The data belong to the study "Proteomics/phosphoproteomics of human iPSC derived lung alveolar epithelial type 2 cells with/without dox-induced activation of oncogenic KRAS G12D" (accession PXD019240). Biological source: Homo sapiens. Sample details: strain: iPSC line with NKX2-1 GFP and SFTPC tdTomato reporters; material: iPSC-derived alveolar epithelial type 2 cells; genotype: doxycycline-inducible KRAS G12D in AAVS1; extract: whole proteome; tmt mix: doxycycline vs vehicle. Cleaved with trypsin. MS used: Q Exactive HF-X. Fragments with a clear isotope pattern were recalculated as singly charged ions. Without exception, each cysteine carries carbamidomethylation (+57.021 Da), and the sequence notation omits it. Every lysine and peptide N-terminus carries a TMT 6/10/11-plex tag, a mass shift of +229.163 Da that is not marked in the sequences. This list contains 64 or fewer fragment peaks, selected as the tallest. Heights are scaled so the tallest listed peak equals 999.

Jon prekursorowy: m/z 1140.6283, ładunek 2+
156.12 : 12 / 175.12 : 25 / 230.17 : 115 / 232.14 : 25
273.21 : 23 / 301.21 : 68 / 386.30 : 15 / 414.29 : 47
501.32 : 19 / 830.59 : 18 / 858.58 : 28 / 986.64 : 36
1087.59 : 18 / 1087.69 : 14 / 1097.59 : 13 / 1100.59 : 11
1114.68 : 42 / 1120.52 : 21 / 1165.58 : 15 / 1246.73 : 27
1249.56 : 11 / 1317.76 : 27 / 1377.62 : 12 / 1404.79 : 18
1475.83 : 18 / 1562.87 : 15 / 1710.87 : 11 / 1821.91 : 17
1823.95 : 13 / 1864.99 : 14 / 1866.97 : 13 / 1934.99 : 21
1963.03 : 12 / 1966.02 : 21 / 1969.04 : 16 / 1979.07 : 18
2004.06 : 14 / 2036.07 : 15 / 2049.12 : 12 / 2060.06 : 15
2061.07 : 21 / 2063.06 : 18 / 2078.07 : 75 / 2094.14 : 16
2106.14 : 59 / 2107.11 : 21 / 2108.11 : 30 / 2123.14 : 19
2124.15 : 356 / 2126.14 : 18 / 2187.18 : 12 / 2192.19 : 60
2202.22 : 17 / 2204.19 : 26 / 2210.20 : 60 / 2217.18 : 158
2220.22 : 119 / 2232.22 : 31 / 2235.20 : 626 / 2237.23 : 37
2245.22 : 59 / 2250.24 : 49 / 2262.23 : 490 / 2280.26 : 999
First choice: ALSKQEMASASSSQR[Dimethyl]GR
Est. probability: 40%
Observed mass: 2279.242 Da
Interpreted peaks: 175.12 (y1+), 230.17 (whole tag), 232.14 (y2+), 273.21 (a1+), 301.21 (b1+), 386.30 (a2+), 414.29 (b2+), 501.32 (b3+), 830.59 (a4+), 858.58 (b4+), 986.64 (b5+), 1165.58 (y11+), 1246.73 (b7+), 1317.76 (b8+), 1404.79 (b9+), 1475.83 (b10+), 1562.87 (b11+), 1864.99 (b14+), 1866.97 (y15+), 1963.03 (y16-NH3+), 2049.12 (b15+), 2106.14 (b16+), 2280.26 (precursor+)